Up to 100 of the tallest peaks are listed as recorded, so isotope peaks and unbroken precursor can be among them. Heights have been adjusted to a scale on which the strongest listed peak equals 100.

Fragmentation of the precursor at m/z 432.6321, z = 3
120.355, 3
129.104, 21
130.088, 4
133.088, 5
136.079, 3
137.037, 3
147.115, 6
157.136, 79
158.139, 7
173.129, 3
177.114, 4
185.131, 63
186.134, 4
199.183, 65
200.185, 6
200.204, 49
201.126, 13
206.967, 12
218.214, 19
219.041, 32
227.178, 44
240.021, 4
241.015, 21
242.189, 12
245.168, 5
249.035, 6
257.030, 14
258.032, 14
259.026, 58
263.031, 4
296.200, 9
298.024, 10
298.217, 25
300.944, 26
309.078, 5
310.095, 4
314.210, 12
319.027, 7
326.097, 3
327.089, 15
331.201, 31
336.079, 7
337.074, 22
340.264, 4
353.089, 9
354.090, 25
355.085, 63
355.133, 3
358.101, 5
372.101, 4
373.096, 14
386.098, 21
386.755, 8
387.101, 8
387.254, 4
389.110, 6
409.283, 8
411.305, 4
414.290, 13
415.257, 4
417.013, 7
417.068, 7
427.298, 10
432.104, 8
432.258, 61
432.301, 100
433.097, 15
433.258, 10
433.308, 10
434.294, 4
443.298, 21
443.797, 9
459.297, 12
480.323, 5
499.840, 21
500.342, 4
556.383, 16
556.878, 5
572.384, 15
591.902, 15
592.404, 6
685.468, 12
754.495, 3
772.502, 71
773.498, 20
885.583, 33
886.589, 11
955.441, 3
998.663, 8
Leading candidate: LALLISLLKPSK (near certain)
Mods: none | Precursor error: +12.1 ppm | Bond coverage: 10 of 11 | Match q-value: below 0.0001
Fragment matches: 147.115 -> y1 +K | 331.201 -> y3 +PS | 459.297 -> y4 +K | 572.384 -> y5 +L | 685.468 -> y6 +L | 772.502 -> y7 +S | 386.755 -> y7 2+ | 885.583 -> y8 +I | 443.298 -> y8 2+ | 499.840 -> y9 2+ +L | 556.383 -> y10 2+ +L | 591.902 -> y11 2+ +A | 185.131 -> b2 +LA | 298.217 -> b3 +L | 411.305 -> b4 +L | 129.104 -> y1-H2O | 130.088 -> y1-NH3 | 754.495 -> y7-H2O | 434.294 -> y8-H2O 2+ | 157.136 -> a2 | 296.200 -> internal-LIS-H2O | 314.210 -> internal-LIS | 340.264 -> internal-LLI | 427.298 -> internal-LLIS | 158.139 -> a2 isotope | 186.134 -> b2 isotope | 387.254 -> y7 2+ isotope | 443.797 -> y8 2+ isotope | 500.342 -> y9 2+ isotope | 592.404 -> y11 2+ isotope | 773.498 -> y7 isotope | 886.589 -> y8 isotope

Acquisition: Protein cleavage by trypsin. The spectra come from Q Exactive HF-X, and fragmentation was by HCD.